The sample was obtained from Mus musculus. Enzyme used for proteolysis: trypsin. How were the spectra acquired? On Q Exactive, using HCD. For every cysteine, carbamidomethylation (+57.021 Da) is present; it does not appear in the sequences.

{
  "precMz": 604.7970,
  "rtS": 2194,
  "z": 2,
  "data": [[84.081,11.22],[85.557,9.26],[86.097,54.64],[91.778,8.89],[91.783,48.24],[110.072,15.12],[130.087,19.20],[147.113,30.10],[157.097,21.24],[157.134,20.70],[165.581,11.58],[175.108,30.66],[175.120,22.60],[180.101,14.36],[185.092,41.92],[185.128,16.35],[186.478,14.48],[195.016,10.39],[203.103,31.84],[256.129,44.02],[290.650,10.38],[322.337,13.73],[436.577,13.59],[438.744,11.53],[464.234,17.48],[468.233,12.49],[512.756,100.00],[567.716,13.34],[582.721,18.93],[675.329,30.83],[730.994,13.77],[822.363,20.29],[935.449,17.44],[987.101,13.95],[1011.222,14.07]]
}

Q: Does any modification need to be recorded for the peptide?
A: Yes, list oxidation on M5.

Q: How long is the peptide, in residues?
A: Residue count: 11.

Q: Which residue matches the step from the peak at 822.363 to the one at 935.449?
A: Here the gap is 113.086, a match for leucine or isoleucine (L/I) with its residue mass of 113.084.

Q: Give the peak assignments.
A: y1 147.11 | y6 675.33 | y7 822.36 | y8 935.45 | y8 2+ 468.23 | b2 203.10 | y1-NH3 130.09 | b2-H2O 185.09 | b3-H2O 256.13 | a2 175.11 | int(AI-CO) 157.13 | int(AI) 185.13 | immonium K-NH3 84.08 | immonium L/I 86.10

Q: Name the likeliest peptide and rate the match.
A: TTAIM[Oxidation]ADNIDK (near certain)

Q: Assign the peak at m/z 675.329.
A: The identity of the m/z 675.329 peak is y6: the last 6 residues (ADNIDK), charge 1+.

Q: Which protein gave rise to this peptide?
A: Odorant-binding protein 1b (Obp1b, A2AEP0), residues 31 to 41 (other genes whose proteins hold it: 1).

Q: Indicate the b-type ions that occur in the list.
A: b2.